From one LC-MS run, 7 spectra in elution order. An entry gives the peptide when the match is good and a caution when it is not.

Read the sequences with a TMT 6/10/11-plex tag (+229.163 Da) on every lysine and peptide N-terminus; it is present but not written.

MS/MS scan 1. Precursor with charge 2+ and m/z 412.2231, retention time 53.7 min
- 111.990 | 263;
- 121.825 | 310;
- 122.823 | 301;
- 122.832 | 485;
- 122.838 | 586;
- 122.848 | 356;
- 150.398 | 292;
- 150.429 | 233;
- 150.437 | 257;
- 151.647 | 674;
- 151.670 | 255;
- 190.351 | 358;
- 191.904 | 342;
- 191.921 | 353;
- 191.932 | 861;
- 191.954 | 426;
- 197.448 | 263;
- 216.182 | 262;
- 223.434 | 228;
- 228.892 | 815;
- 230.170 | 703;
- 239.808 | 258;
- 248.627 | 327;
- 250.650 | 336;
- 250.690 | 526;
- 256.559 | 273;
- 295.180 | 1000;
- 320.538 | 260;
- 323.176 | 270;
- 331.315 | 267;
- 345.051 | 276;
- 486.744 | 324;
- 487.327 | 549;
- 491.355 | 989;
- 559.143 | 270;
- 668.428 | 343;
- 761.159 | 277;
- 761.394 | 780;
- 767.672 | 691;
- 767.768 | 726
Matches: no reliable match

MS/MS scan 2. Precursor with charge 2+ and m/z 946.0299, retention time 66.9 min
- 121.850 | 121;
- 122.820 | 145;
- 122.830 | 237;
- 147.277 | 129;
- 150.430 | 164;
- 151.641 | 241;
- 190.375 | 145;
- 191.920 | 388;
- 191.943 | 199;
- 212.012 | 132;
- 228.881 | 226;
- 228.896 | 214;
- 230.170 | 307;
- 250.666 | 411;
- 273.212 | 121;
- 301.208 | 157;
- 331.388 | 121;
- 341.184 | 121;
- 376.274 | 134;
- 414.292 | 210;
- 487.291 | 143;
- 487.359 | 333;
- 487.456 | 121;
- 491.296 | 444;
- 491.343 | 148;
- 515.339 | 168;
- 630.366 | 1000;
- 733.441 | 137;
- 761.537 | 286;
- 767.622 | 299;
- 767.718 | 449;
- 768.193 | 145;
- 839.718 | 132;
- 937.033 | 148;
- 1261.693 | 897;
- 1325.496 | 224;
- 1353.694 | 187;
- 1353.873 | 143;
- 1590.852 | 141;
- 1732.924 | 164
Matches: {"ALTDPTTSAATQQK": "leaning"}
Peaks accounted for:
- 121.850 | 121 (unknown);
- 122.820 | 145 (unknown);
- 122.830 | 237 (unknown);
- 147.277 | 129 (unknown);
- 150.430 | 164 (unknown);
- 151.641 | 241 (unknown);
- 190.375 | 145 (unknown);
- 191.920 | 388 (unknown);
- 191.943 | 199 (unknown);
- 212.012 | 132 (unknown);
- 228.881 | 226 (unknown);
- 228.896 | 214 (unknown);
- 230.170 | 307 (intact tag);
- 250.666 | 411 (unknown);
- 273.212 | 121 (a1);
- 301.208 | 157 (b1);
- 331.388 | 121 (unknown);
- 341.184 | 121 (unknown);
- 376.274 | 134 (y1);
- 414.292 | 210 (b2);
- 487.291 | 143 (unknown);
- 487.359 | 333 (unknown);
- 487.456 | 121 (unknown);
- 491.296 | 444 (unknown);
- 491.343 | 148 (unknown);
- 515.339 | 168 (b3);
- 630.366 | 1000 (b4);
- 733.441 | 137 (y4);
- 761.537 | 286 (unknown);
- 767.622 | 299 (unknown);
- 767.718 | 449 (unknown);
- 768.193 | 145 (unknown);
- 839.718 | 132 (unknown);
- 937.033 | 148 (prec-H2O^2);
- 1261.693 | 897 (y10);
- 1325.496 | 224 (unknown);
- 1353.694 | 187 (unknown);
- 1353.873 | 143 (unknown);
- 1590.852 | 141 (y13);
- 1732.924 | 164 (unknown)

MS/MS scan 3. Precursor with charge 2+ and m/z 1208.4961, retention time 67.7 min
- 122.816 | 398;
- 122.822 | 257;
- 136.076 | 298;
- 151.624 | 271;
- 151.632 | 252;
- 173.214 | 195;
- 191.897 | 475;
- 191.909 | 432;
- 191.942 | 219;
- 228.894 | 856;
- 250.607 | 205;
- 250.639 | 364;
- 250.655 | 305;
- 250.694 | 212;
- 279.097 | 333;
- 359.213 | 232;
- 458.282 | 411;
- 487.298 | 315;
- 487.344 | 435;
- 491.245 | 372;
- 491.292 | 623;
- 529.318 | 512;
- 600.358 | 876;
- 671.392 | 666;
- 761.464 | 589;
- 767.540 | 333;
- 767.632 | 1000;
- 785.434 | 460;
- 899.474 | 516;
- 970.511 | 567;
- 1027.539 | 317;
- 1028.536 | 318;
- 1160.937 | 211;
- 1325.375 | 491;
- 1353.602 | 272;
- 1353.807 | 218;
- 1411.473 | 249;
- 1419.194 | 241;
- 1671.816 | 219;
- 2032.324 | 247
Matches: {"EVAAANNAGTTDDDEGDDYDE": "fairly confident"}
Bond coverage: 9 of 20
Peaks accounted for:
- 122.816 | 398 (unknown);
- 122.822 | 257 (unknown);
- 136.076 | 298 (Imm-Y);
- 151.624 | 271 (unknown);
- 151.632 | 252 (unknown);
- 173.214 | 195 (unknown);
- 191.897 | 475 (unknown);
- 191.909 | 432 (unknown);
- 191.942 | 219 (unknown);
- 228.894 | 856 (unknown);
- 250.607 | 205 (unknown);
- 250.639 | 364 (unknown);
- 250.655 | 305 (unknown);
- 250.694 | 212 (unknown);
- 279.097 | 333 (unknown);
- 359.213 | 232 (b1);
- 458.282 | 411 (b2);
- 487.298 | 315 (unknown);
- 487.344 | 435 (unknown);
- 491.245 | 372 (unknown);
- 491.292 | 623 (unknown);
- 529.318 | 512 (b3);
- 600.358 | 876 (b4);
- 671.392 | 666 (b5);
- 761.464 | 589 (unknown);
- 767.540 | 333 (unknown);
- 767.632 | 1000 (unknown);
- 785.434 | 460 (b6);
- 899.474 | 516 (b7);
- 970.511 | 567 (b8);
- 1027.539 | 317 (b9);
- 1028.536 | 318 (b9 13C);
- 1160.937 | 211 (unknown);
- 1325.375 | 491 (unknown);
- 1353.602 | 272 (unknown);
- 1353.807 | 218 (unknown);
- 1411.473 | 249 (unknown);
- 1419.194 | 241 (unknown);
- 1671.816 | 219 (unknown);
- 2032.324 | 247 (unknown)

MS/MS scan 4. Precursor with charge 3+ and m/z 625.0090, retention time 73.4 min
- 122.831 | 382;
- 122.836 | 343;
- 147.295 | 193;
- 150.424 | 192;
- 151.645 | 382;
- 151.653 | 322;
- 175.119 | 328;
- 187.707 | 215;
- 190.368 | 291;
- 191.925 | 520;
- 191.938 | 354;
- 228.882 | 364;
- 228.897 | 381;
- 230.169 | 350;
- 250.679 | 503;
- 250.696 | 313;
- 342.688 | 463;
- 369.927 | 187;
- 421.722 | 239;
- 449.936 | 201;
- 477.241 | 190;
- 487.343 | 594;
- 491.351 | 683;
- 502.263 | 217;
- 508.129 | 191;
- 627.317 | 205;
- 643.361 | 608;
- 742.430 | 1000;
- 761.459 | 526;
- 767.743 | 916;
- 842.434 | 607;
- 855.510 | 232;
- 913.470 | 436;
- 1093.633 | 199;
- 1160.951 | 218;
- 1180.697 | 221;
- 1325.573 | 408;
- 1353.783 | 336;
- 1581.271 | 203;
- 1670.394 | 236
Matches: unassigned

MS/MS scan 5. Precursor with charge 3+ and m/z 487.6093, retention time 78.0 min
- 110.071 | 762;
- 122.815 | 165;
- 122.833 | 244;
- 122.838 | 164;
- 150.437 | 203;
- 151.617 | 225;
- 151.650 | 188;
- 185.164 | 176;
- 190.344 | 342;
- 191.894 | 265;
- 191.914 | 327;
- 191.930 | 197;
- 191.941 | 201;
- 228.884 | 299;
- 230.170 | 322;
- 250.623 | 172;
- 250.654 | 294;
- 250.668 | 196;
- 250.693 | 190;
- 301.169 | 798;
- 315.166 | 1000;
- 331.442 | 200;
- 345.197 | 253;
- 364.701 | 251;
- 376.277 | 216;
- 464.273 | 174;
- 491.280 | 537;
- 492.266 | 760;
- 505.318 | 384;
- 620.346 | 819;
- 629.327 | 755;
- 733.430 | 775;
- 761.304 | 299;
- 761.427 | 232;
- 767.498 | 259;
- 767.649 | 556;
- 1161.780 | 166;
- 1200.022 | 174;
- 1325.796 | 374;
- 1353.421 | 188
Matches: {"DFHVIDEK": "confident"}
Bond coverage: 7 of 7
Peaks accounted for:
- 110.071 | 762 (Imm-H);
- 122.815 | 165 (unknown);
- 122.833 | 244 (unknown);
- 122.838 | 164 (unknown);
- 150.437 | 203 (unknown);
- 151.617 | 225 (unknown);
- 151.650 | 188 (unknown);
- 185.164 | 176 (unknown);
- 190.344 | 342 (unknown);
- 191.894 | 265 (unknown);
- 191.914 | 327 (unknown);
- 191.930 | 197 (unknown);
- 191.941 | 201 (unknown);
- 228.884 | 299 (unknown);
- 230.170 | 322 (intact tag);
- 250.623 | 172 (unknown);
- 250.654 | 294 (unknown);
- 250.668 | 196 (unknown);
- 250.693 | 190 (unknown);
- 301.169 | 798 (unknown);
- 315.166 | 1000 (b3^2);
- 331.442 | 200 (unknown);
- 345.197 | 253 (b1);
- 364.701 | 251 (b4^2);
- 376.277 | 216 (y1);
- 464.273 | 174 (a2);
- 491.280 | 537 (unknown);
- 492.266 | 760 (b2);
- 505.318 | 384 (y2);
- 620.346 | 819 (y3);
- 629.327 | 755 (b3);
- 733.430 | 775 (y4);
- 761.304 | 299 (unknown);
- 761.427 | 232 (unknown);
- 767.498 | 259 (unknown);
- 767.649 | 556 (unknown);
- 1161.780 | 166 (unknown);
- 1200.022 | 174 (unknown);
- 1325.796 | 374 (unknown);
- 1353.421 | 188 (unknown)

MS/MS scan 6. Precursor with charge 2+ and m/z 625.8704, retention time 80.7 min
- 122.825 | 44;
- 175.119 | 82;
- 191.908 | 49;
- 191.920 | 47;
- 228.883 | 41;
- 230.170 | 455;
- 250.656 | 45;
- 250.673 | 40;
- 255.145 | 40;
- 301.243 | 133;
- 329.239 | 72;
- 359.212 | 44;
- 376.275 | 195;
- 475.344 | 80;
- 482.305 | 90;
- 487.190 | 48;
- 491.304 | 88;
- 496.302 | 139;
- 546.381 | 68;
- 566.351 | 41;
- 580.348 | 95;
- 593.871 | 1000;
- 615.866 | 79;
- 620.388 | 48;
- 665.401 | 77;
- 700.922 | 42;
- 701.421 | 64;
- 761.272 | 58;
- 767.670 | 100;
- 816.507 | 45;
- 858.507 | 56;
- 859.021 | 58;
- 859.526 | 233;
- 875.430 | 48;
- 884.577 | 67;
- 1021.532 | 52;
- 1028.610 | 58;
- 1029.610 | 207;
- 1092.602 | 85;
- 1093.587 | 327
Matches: {"TTTIIGYPR": "tentative"}
Peaks accounted for:
- 122.825 | 44 (unknown);
- 175.119 | 82 (y1);
- 191.908 | 49 (unknown);
- 191.920 | 47 (unknown);
- 228.883 | 41 (unknown);
- 230.170 | 455 (intact tag);
- 250.656 | 45 (unknown);
- 250.673 | 40 (unknown);
- 255.145 | 40 (y2-NH3);
- 301.243 | 133 (unknown);
- 329.239 | 72 (unknown);
- 359.212 | 44 (unknown);
- 376.275 | 195 (unknown);
- 475.344 | 80 (unknown);
- 482.305 | 90 (unknown);
- 487.190 | 48 (unknown);
- 491.304 | 88 (unknown);
- 496.302 | 139 (unknown);
- 546.381 | 68 (unknown);
- 566.351 | 41 (unknown);
- 580.348 | 95 (unknown);
- 593.871 | 1000 (unknown);
- 615.866 | 79 (unknown);
- 620.388 | 48 (unknown);
- 665.401 | 77 (unknown);
- 700.922 | 42 (unknown);
- 701.421 | 64 (unknown);
- 761.272 | 58 (unknown);
- 767.670 | 100 (unknown);
- 816.507 | 45 (b6);
- 858.507 | 56 (unknown);
- 859.021 | 58 (unknown);
- 859.526 | 233 (unknown);
- 875.430 | 48 (unknown);
- 884.577 | 67 (unknown);
- 1021.532 | 52 (unknown);
- 1028.610 | 58 (unknown);
- 1029.610 | 207 (unknown);
- 1092.602 | 85 (unknown);
- 1093.587 | 327 (unknown)

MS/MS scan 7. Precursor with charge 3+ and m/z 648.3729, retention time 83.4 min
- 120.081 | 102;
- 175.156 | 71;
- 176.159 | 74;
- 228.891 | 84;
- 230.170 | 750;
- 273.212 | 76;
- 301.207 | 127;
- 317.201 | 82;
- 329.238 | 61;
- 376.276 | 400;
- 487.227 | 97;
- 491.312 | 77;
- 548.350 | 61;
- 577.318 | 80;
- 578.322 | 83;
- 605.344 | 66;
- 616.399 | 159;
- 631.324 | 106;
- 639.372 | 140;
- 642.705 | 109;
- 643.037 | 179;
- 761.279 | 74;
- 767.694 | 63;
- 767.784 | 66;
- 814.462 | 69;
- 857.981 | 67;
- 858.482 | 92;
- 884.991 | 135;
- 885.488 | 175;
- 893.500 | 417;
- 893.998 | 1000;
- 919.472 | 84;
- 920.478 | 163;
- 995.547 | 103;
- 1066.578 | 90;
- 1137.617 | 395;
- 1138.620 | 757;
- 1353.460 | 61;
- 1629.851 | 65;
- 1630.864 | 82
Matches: unassigned

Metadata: Species of origin: Lacticaseibacillus rhamnosus. Sample details: strain: BS-Pro-8 (KCTC 15876BP); material: bacterial vesicles (extracellular vesicles and cell-derived vesicles, pooled); method: TMT 6-plex, nano-LC C18, Orbitrap Exploris 480; tmt channels: extracellular vesicles and cell-derived vesicles. The peptides result from digestion with trypsin. How were the ions fragmented? By HCD.